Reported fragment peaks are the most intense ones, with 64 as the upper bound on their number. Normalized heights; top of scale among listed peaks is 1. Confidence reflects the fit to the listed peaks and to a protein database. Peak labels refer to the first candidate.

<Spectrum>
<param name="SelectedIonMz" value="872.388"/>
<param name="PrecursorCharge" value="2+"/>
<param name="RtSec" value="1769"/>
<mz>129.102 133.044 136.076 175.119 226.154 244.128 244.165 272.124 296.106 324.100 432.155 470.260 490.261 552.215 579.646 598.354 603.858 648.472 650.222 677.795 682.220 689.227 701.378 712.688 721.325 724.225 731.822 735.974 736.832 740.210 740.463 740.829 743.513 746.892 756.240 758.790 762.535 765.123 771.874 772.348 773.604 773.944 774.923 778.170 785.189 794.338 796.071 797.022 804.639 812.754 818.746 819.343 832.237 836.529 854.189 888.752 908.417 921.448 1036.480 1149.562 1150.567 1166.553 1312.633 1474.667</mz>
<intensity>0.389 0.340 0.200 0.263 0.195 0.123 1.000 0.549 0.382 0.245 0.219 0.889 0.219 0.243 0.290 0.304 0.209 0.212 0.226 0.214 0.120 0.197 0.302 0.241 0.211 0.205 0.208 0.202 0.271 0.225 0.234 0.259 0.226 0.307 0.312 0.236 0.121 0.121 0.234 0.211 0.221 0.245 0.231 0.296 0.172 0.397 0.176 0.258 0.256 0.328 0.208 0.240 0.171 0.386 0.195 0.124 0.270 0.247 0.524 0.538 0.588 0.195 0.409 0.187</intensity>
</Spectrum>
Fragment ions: 129.102 -> y1-H2O, 133.044 -> immonium C(cam), 136.076 -> immonium Y, 226.154 -> y2-H2O, 244.128 -> a3, 244.165 -> y2, 272.124 -> b3, 432.155 -> b4, 470.260 -> y4, 552.215 -> int C[Carbamidomethyl]YLD, 598.354 -> y5, 736.832 -> y11 2+, 921.448 -> y7, 1036.480 -> y8, 1149.562 -> y9, 1150.567 -> y9 isotope, 1312.633 -> y10
Leading candidate: DGVC[Carbamidomethyl]YLDC[Carbamidomethyl]YKPEPK
Probability correct: 99%
PTMs: carbamidomethylation on C4 and carbamidomethylation on C8 | Chemical formula: C76H114N18O25S2 | Calculated monoisotopic mass: 1742.7644 Da | Bond coverage: 8 of 13 | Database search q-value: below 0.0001 | Neutral mass: 1742.761 Da | Order not shown by the fragments: D1-V3, C8-Y9, P11-E12, P13-K14

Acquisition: Enzyme used for proteolysis: trypsin. Fragmentation was carried out by HCD, with Q Exactive HF as the instrument.